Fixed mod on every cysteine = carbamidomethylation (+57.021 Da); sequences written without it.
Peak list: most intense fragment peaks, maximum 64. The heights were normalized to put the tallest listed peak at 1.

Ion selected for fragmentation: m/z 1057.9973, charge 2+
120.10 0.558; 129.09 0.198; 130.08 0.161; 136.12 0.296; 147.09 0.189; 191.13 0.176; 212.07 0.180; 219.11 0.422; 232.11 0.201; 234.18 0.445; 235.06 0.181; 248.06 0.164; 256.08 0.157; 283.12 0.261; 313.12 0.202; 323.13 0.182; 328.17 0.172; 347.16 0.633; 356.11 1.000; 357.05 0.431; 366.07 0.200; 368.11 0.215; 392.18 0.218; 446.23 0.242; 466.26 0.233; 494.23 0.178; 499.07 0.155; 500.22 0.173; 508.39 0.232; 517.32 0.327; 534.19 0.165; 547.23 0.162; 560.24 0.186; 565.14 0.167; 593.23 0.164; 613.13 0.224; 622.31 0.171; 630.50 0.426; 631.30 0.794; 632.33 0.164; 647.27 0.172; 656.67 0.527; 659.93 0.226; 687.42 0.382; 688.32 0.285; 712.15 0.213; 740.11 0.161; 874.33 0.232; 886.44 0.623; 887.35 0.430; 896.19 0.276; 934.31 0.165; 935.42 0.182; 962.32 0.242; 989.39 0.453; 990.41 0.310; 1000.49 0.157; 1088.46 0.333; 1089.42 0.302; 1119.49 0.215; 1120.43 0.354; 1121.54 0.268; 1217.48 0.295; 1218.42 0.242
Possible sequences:
1. FAFSCVWEVDNEANVLSK (prob. 99%)
Calculated mass: 2113.9779 Da | Explained intensity: 33% | Cleavages seen: 14 of 17 | Residues whose order the peaks leave open: F1-A2, S4-C5, N11-E12
Assignments:
| m/z | ion |
|---|---|
| 631.30 | y6+ |
| 347.16 | y3+ |
| 989.39 | y9+ |
| 234.18 | y2+ |
| 219.11 | b2+ |
| 1088.46 | y10+ |
| 990.41 | y9+ isotope |
| 1217.48 | y11+ |
| 446.23 | y4+ |
| 1218.42 | y11+ isotope |
| 874.33 | y8+ |
| 613.13 | b5+ |
| 712.15 | b6+ |
| 366.07 | b3+ |
| 129.09 | y1-H2O+ |
| 147.09 | y1+ |
| 560.24 | y5+ |
| 191.13 | a2+ |
| 632.33 | y6+ isotope |

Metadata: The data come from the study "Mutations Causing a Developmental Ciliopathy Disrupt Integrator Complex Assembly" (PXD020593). Species listed for the study: Drosophila melanogaster and Homo sapiens. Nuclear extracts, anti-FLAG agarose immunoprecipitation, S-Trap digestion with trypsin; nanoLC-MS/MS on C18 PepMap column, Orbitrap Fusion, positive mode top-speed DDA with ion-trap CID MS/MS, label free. Sample details: strain: S2. Protease used: trypsin. Acquisition was done on Orbitrap Fusion. Fragment m/z values are accurate only to about 0.5.